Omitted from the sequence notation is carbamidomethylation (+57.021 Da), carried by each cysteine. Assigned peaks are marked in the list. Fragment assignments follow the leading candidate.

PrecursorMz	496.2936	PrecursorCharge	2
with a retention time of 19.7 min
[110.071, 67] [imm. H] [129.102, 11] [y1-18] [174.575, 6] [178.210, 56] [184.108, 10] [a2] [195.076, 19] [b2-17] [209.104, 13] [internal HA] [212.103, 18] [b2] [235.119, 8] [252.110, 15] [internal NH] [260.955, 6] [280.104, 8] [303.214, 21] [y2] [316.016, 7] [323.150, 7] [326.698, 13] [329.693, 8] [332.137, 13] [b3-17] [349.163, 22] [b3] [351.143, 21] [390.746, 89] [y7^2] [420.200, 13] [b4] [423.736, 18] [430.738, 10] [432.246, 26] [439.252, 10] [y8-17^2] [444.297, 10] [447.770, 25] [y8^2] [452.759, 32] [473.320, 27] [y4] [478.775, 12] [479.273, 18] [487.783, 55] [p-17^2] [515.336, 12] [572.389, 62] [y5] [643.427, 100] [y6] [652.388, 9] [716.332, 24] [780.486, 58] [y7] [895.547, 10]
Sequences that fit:
1. PNHAVVARK (confidence 99%)
Modifications: none; Precursor error: +0.4 ppm; Residues whose order the peaks leave open: V6-A7, R8-K9

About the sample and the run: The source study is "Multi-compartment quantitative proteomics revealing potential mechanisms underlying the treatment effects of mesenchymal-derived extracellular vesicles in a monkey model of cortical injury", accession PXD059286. The biological source of the sample is Macaca mulatta. Conditions of this sample: material: depleted plasma; health: cortical injury of primary motor cortex; time: 14 days after injury (before second infusion). Enzyme: trypsin. Instrument: Orbitrap Fusion Lumos; fragmentation: HCD.